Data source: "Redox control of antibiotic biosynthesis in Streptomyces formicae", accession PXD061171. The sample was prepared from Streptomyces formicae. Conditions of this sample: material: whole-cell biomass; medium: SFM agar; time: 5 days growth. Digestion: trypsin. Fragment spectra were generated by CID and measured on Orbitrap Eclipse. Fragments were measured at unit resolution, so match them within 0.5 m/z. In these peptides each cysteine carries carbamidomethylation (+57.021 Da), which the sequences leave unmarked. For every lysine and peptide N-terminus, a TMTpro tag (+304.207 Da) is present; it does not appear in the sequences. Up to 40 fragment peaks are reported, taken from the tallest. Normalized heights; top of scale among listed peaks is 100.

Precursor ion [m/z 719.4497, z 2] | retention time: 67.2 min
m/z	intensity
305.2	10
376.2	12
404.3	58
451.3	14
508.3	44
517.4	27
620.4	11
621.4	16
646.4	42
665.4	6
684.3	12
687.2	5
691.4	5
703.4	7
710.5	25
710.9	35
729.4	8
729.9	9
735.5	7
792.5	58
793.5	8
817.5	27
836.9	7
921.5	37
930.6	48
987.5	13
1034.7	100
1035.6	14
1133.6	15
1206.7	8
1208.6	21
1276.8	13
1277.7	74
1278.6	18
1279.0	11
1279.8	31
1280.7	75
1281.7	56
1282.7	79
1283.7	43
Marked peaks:
451.3 y1
508.3 y2
621.4 y3
735.5 y4
792.5 y5
921.5 y6
1034.7 y7
404.3 b1
517.4 b2
646.4 b3
703.4 b4
817.5 b5
930.6 b6
987.5 b7
376.2 a1
710.5 precursor-H2O^2
793.5 y5 13C
1035.6 y7 13C
Assignment: VLEGNLGK - confident, 99%
Modified residues: only the fixed ones
Precursor error: +0.0 ppm
Protein's organism: Streptomyces formicae
Residues whose order the peaks leave open: none